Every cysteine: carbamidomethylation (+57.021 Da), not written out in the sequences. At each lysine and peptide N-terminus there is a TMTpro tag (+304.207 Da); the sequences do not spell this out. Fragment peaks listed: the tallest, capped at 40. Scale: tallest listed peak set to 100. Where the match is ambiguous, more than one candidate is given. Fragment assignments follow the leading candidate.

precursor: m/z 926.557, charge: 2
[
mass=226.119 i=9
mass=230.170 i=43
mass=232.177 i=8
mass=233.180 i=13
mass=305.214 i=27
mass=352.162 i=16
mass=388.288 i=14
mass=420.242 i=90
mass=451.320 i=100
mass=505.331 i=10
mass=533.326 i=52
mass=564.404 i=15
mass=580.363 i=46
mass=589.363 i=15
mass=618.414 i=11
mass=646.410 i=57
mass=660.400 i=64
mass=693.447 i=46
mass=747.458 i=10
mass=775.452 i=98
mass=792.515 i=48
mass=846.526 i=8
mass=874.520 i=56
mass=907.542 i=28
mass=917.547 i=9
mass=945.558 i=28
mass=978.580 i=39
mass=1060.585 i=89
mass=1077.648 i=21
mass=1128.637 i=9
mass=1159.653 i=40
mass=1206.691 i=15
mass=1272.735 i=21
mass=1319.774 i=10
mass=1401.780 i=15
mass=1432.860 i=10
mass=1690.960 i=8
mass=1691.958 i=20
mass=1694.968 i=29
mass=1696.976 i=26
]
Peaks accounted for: 305.214 tag ion | 420.242 b1 | 451.320 y1 | 505.331 a2 | 533.326 b2 | 580.363 y2 | 618.414 a3 | 646.410 b3 | 693.447 y3 | 747.458 a4 | 775.452 b4 | 792.515 y4 | 846.526 a5 | 874.520 b5 | 907.542 y5 | 917.547 prec-H2O++ | 945.558 b6 | 978.580 y6 | 1060.585 b7 | 1077.648 y7 | 1159.653 b8 | 1206.691 y8 | 1272.735 b9 | 1319.774 y9 | 1401.780 b10 | 1432.860 y10
First choice: DLLEVADVLEK
Posterior probability: 90%
Mods: only the fixed ones; Elemental formula: C71[13C]14H144N14[15N]4O26; Calculated mass: 1851.0850 Da; Bonds covered: 10 of 10; Protein: GrpE protein homolog 1, mitochondrial (GRPEL1, Q9HAV7); Residues: 110-120; Measured neutral mass: 1851.099 Da; Residues whose order the peaks leave open: none

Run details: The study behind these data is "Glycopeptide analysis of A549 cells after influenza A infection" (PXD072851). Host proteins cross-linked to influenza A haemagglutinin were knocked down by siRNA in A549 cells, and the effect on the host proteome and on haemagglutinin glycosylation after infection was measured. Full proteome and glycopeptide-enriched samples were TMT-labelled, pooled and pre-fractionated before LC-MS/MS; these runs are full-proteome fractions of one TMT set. Conditions of this sample: organism: Homo sapiens; influenza A virus; strain: A549; material: cells; fraction: F13. Digestion: trypsin. Fragmentation was done with HCD.